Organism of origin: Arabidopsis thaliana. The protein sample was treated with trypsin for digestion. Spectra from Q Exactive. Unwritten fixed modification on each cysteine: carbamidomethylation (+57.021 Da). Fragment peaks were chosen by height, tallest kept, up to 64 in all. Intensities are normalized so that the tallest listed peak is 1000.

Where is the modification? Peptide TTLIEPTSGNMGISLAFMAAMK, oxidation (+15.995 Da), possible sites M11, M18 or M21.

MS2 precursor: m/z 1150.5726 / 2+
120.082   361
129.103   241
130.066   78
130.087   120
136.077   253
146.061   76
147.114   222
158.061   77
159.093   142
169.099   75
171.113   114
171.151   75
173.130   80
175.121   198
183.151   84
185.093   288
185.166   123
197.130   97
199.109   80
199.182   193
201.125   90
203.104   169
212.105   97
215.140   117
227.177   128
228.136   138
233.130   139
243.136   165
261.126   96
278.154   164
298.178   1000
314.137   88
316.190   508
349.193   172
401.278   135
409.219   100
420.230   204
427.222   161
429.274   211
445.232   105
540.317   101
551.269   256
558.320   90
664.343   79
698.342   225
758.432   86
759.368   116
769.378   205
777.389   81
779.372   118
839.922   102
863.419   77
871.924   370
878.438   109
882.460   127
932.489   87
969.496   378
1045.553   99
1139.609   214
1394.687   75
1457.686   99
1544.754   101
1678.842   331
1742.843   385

Placement on M11 fits y5 at 551.269, y6 at 698.342 and y9 at 969.496; placement on M18 does not. Looking at y5 at 551.269, y6 at 698.342 and y9 at 969.496, the match is with M11, not with M21. It sits on M11: TTLIEPTSGNM[Oxidation]GISLAFMAAMK.

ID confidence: secure, 99%
Peak identities: {"147.114": "y1", "278.154": "y2", "349.193": "y3", "420.230": "y4", "551.269": "y5", "698.342": "y6", "769.378": "y7", "882.460": "y8", "969.496": "y9", "1139.609": "y11", "1544.754": "y15", "1742.843": "y17", "871.924": "y17++", "203.104": "b2", "316.190": "b3", "429.274": "b4", "558.320": "b5", "129.103": "y1-H2O", "130.087": "y1-NH3", "261.126": "y2-NH3", "1678.842": "y17-CH4SO", "839.922": "y17-CH4SO++", "863.419": "y17-NH3++", "185.093": "b2-H2O", "298.178": "b3-H2O", "401.278": "a4", "171.113": "int GI", "173.130": "int IS-CO", "197.130": "int TL-H2O", "199.109": "int PT", "199.182": "int LI-CO", "201.125": "int IS", "215.140": "int TL", "227.177": "int LI", "243.136": "int IE", "120.082": "F immonium"}